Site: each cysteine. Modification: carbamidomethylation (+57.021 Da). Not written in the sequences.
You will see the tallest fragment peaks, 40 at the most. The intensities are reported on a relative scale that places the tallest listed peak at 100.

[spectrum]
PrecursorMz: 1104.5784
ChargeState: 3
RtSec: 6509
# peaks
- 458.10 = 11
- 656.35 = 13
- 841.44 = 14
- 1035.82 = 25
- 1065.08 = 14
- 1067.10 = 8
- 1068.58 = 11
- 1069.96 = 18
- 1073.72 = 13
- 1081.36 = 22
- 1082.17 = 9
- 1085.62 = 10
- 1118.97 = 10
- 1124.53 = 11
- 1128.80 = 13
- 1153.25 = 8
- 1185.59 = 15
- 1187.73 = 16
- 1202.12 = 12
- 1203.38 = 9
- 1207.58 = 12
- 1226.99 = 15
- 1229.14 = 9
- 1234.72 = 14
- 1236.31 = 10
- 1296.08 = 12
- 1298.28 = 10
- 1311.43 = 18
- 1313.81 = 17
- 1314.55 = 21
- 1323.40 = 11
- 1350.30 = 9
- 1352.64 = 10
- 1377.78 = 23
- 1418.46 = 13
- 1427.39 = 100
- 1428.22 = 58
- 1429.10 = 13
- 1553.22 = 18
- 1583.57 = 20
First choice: ASLDRPFTDLESAFYSIVGLSSLGVQVPDVK with an M+1 precursor (confidence 0.40)
Observed mass: 3310.713 Da (M+1 peak)
Assigned peaks: y4 458.10; y8 841.44; b19++ 1035.82; y11 1128.80; y23-H2O++ 1203.38; b25++ 1313.81; b12-H2O 1314.55; b26++ 1377.78; b27-H2O++ 1418.46; b27++ 1427.39

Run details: Protease used: trypsin. These are CID spectra. Fragments were measured at unit resolution, so match them within 0.5 m/z.